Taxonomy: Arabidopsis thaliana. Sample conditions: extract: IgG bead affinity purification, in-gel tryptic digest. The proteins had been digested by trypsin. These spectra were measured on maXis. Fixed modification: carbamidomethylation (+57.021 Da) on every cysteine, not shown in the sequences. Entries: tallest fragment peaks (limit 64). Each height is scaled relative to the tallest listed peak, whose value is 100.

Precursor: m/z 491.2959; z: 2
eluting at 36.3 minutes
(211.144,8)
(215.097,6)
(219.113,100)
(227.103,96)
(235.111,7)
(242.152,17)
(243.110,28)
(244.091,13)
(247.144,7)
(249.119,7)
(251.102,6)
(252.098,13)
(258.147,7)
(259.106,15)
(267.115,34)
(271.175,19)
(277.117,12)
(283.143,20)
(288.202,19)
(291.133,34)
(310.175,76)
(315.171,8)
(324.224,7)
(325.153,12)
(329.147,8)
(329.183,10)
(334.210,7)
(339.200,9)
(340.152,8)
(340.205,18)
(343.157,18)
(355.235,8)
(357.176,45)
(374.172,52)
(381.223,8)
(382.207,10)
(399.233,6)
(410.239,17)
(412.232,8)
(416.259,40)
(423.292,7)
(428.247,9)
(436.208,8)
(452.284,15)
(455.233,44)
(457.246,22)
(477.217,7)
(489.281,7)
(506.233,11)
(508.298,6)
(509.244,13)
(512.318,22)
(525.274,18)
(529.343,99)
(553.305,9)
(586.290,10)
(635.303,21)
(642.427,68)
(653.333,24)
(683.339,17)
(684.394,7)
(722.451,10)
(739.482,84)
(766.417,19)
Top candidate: AGNPILQLR
Est. probability: 99%
PTMs: none
Calculated mass: 980.5767 Da
Bond coverage: 5 of 8
Source protein: DNA replication licensing factor MCM7 (MCM7, P43299)
Residues: 211-219
Protein's organism: Arabidopsis thaliana
Matched peaks:
(211.144,8) = n/a
(215.097,6) = n/a
(219.113,100) = n/a
(227.103,96) = n/a
(235.111,7) = n/a
(242.152,17) = n/a
(243.110,28) = b3
(244.091,13) = n/a
(247.144,7) = n/a
(249.119,7) = n/a
(251.102,6) = n/a
(252.098,13) = n/a
(258.147,7) = n/a
(259.106,15) = n/a
(267.115,34) = n/a
(271.175,19) = y2-NH3
(277.117,12) = n/a
(283.143,20) = n/a
(288.202,19) = y2
(291.133,34) = n/a
(310.175,76) = n/a
(315.171,8) = n/a
(324.224,7) = PIL internal
(325.153,12) = n/a
(329.147,8) = n/a
(329.183,10) = n/a
(334.210,7) = n/a
(339.200,9) = n/a
(340.152,8) = n/a
(340.205,18) = n/a
(343.157,18) = n/a
(355.235,8) = ILQ internal
(357.176,45) = n/a
(374.172,52) = n/a
(381.223,8) = n/a
(382.207,10) = GNPI internal
(399.233,6) = y3-NH3
(410.239,17) = n/a
(412.232,8) = n/a
(416.259,40) = y3
(423.292,7) = n/a
(428.247,9) = n/a
(436.208,8) = n/a
(452.284,15) = PILQ internal
(455.233,44) = n/a
(457.246,22) = n/a
(477.217,7) = n/a
(489.281,7) = n/a
(506.233,11) = n/a
(508.298,6) = n/a
(509.244,13) = n/a
(512.318,22) = y4-NH3
(525.274,18) = n/a
(529.343,99) = y4
(553.305,9) = n/a
(586.290,10) = n/a
(635.303,21) = n/a
(642.427,68) = y5
(653.333,24) = n/a
(683.339,17) = n/a
(684.394,7) = n/a
(722.451,10) = y6-NH3
(739.482,84) = y6
(766.417,19) = n/a